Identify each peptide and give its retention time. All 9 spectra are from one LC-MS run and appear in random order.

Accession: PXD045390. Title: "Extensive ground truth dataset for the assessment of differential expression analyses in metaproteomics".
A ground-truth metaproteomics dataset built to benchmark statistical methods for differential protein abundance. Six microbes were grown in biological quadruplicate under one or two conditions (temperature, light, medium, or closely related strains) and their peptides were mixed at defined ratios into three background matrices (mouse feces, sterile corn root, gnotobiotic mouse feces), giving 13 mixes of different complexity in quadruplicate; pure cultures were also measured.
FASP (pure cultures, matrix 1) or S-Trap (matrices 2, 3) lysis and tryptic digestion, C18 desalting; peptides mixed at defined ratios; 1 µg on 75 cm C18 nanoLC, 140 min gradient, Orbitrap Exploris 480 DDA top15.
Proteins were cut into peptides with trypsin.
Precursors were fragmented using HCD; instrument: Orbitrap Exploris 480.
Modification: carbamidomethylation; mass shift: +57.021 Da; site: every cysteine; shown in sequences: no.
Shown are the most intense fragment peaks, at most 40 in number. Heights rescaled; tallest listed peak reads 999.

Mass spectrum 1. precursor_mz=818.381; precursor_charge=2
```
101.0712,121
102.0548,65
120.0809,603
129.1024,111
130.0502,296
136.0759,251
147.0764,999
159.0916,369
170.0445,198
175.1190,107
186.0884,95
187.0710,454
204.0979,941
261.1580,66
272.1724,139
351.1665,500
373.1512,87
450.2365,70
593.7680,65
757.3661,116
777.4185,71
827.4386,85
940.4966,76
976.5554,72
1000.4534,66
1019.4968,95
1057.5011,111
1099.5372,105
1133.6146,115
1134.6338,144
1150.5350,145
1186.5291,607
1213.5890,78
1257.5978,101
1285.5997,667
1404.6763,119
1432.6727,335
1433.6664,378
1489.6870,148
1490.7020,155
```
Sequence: ADWIDRWNEVFGQ (0.99)
Peaks accounted for:
ion	m/z
imm. Q	101.0712
imm. E	102.0548
imm. F	120.0809
y1-NH3	130.0502
y1	147.0764
imm. W	159.0916
y2-H2O	186.0884
b2	187.0710
y2	204.0979
y3	351.1665
b3	373.1512
y4	450.2365
b9^2	593.7680
b6	757.3661
y9	1150.5350
b9	1186.5291
a10	1257.5978
b10	1285.5997
a11	1404.6763
b11	1432.6727
b11 13C	1433.6664
b12	1489.6870
b12 13C	1490.7020
Retention time: 121.4 min

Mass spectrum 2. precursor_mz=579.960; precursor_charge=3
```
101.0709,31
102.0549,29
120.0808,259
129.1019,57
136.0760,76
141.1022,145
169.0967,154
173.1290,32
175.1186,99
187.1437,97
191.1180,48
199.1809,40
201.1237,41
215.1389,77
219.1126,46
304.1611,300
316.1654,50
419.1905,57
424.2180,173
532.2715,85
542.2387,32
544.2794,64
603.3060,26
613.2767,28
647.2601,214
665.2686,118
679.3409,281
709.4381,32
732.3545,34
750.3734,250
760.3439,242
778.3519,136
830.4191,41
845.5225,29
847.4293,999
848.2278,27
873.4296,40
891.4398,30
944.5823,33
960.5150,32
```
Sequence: FAGACGTIIPAFLDER (0.99)
Peaks accounted for:
ion	m/z
imm. E	102.0549
imm. F	120.0808
int PA-CO	141.1022
int PA	169.0967
y1	175.1186
int TI-CO	187.1437
a2	191.1180
int TI	215.1389
b2	219.1126
y2	304.1611
int PAF	316.1654
y3	419.1905
y7^2	424.2180
y4	532.2715
int PAFLD	544.2794
b7-H2O	647.2601
b7	665.2686
y5	679.3409
y6	750.3734
b8-H2O	760.3439
b8	778.3519
y7	847.4293
b9-H2O	873.4296
b9	891.4398
y8	960.5150
Retention time: 117.4 min

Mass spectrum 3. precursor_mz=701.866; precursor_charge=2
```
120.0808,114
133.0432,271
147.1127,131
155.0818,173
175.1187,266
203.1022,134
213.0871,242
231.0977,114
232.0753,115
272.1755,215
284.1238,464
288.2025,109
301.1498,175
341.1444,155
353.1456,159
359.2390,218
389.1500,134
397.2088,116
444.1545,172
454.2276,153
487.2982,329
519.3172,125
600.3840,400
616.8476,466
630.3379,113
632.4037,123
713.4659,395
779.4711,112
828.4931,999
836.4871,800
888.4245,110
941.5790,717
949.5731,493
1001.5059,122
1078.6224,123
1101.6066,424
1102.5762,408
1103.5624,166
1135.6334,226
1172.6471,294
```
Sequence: ETACLDLLQAIR (0.90)
Peaks accounted for:
ion	m/z
imm. C(cam)	133.0432
y1	175.1187
a2	203.1022
b2-H2O	213.0871
b2	231.0977
int AC	232.0753
b3-H2O	284.1238
y2	288.2025
y3	359.2390
int CLD	389.1500
b4-H2O	444.1545
y4	487.2982
y5	600.3840
y6	713.4659
y7	828.4931
y8	941.5790
y9	1101.6066
y10	1172.6471
Looks chimeric with: LGPGEIGFITASIK [z=2] - y1 147.1127, b5 454.2276, y5 519.3172, y8 836.4871, y9 949.5731, y11 1135.6334
Retention time: 109.7 min

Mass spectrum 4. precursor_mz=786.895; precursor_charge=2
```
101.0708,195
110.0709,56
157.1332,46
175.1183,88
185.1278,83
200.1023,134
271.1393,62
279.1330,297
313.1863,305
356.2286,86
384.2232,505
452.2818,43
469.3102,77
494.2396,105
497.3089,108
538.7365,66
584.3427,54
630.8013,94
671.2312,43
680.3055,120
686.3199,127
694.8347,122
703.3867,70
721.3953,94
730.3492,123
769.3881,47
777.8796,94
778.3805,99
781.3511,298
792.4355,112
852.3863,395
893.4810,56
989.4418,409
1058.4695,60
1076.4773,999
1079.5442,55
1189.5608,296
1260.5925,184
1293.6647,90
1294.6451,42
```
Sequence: LAQAISHATGESMTR (0.99)
Peaks accounted for:
ion	m/z
imm. Q	101.0708
imm. H	110.0709
a2	157.1332
y1	175.1183
b2	185.1278
int AQ	200.1023
int AQA	271.1393
b3	313.1863
a4	356.2286
b4	384.2232
a5	469.3102
y4	494.2396
b5	497.3089
y10^2	538.7365
b6	584.3427
y12^2	630.8013
y6	680.3055
y13-NH3^2	686.3199
y13^2	694.8347
b7-H2O	703.3867
b7	721.3953
y14^2	730.3492
precursor-H2O^2	777.8796
precursor-NH3^2	778.3805
y7	781.3511
b8	792.4355
y8	852.3863
b9	893.4810
y9	989.4418
y10-H2O	1058.4695
y10	1076.4773
b11	1079.5442
y11	1189.5608
y12	1260.5925
Retention time: 46.3 min

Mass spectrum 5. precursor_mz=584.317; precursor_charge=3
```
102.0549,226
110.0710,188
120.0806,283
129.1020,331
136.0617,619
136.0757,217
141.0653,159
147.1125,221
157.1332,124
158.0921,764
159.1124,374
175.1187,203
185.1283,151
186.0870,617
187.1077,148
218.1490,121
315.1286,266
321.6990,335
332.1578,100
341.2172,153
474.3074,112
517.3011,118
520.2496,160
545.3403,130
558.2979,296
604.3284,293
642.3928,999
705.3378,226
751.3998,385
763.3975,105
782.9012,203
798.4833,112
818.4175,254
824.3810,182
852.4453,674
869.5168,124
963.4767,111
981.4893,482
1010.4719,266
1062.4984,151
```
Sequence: SVPTHCTVAGVPATVVR (0.99)
Peaks accounted for:
ion	m/z
imm. H	110.0710
y1-NH3	158.0921
a2	159.1124
y1	175.1187
b2	187.1077
y6^2	321.6990
y4	474.3074
y5	545.3403
y6	642.3928
y8	798.4833
y9	869.5168
b10	1010.4719
Retention time: 62.2 min

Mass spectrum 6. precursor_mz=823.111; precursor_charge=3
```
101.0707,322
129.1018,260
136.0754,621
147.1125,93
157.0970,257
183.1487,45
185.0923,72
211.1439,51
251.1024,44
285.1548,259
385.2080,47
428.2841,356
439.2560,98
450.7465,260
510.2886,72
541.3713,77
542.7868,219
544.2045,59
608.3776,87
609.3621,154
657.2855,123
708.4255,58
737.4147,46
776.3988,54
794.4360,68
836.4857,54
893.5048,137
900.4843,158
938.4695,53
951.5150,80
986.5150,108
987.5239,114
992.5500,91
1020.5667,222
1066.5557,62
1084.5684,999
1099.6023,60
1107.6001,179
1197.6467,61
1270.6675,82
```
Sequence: GVQPLLDAVVDYLPSPM(ox)DIPAIK (0.99)
Peaks accounted for:
ion	m/z
imm. Q	101.0707
a2	129.1018
imm. Y	136.0754
y1	147.1125
b2	157.0970
int PL-CO	183.1487
int PS	185.0923
int PL	211.1439
b3	285.1548
int DAVV	385.2080
y4	428.2841
int PLLD	439.2560
y8^2	450.7465
int PLLDA	510.2886
y5	541.3713
y10^2	542.7868
int PSPM(ox)D	544.2045
b6	608.3776
int PLLDAV	609.3621
int PSPM(ox)DI	657.2855
b8	794.4360
y8-CH4SO	836.4857
b9	893.5048
y8	900.4843
y9	987.5239
y10-CH4SO	1020.5667
y10-H2O	1066.5557
y10	1084.5684
b11	1107.6001
y11	1197.6467
b12	1270.6675
Retention time: 129.1 min

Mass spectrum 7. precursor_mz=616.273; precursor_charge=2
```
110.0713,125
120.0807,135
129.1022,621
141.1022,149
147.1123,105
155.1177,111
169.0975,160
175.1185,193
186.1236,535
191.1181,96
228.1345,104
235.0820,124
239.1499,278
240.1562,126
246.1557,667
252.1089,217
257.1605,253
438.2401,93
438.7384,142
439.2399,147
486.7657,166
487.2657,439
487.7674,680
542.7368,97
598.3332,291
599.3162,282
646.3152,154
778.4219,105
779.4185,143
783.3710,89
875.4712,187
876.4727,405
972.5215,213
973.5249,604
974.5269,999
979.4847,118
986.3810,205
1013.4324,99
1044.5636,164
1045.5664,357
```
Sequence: FADDHDAVDAR (0.99)
Peaks accounted for:
ion	m/z
imm. H	110.0713
imm. F	120.0807
y1	175.1185
a2	191.1181
y2	246.1557
y10^2	542.7368
y6	646.3152
y7	783.3710
b9	986.3810
y9	1013.4324
Retention time: 40.3 min

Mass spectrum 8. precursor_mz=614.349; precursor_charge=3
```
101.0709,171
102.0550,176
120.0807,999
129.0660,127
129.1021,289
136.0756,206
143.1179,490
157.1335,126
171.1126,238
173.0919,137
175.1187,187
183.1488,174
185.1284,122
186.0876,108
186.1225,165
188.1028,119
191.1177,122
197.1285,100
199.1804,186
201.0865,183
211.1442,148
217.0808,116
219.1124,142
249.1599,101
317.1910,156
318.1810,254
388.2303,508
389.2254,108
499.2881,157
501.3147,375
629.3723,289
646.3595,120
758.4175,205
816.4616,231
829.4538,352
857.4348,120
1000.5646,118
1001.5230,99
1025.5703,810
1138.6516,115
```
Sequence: GLFAEGKLPVAEQLAAAR (0.99)
Peaks accounted for:
ion	m/z
imm. Q	101.0709
imm. E	102.0550
imm. F	120.0807
a2	143.1179
int LA-CO	157.1335
b2	171.1126
int AE-CO	173.0919
y1	175.1187
int LP-CO	183.1488
int LA	185.1284
int GK	186.1225
int FA-CO	191.1177
int PV	197.1285
int AE	201.0865
int LP	211.1442
int FA	219.1124
y3	317.1910
b3	318.1810
y4	388.2303
y5	501.3147
y6	629.3723
y7	758.4175
b8	816.4616
y8	829.4538
y10	1025.5703
y11	1138.6516
Retention time: 94.5 min

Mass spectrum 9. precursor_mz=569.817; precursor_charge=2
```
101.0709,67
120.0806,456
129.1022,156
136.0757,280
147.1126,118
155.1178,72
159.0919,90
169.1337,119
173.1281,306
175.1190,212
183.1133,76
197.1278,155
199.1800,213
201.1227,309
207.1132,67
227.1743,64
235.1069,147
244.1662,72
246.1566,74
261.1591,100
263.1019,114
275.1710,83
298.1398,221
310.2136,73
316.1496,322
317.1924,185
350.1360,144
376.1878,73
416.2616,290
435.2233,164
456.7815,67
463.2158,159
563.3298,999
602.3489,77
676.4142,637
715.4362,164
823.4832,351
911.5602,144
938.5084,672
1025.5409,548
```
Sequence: LSDFLFVAAR (0.99)
Peaks accounted for:
ion	m/z
imm. F	120.0806
a2	173.1281
y1	175.1190
b2-H2O	183.1133
b2	201.1227
int DF-CO	235.1069
y2	246.1566
int FL	261.1591
int DF	263.1019
b3-H2O	298.1398
b3	316.1496
y3	317.1924
int SDF	350.1360
int DFL	376.1878
y4	416.2616
a4	435.2233
b4	463.2158
y5	563.3298
y6	676.4142
y7	823.4832
y8	938.5084
y9	1025.5409
Retention time: 105.3 min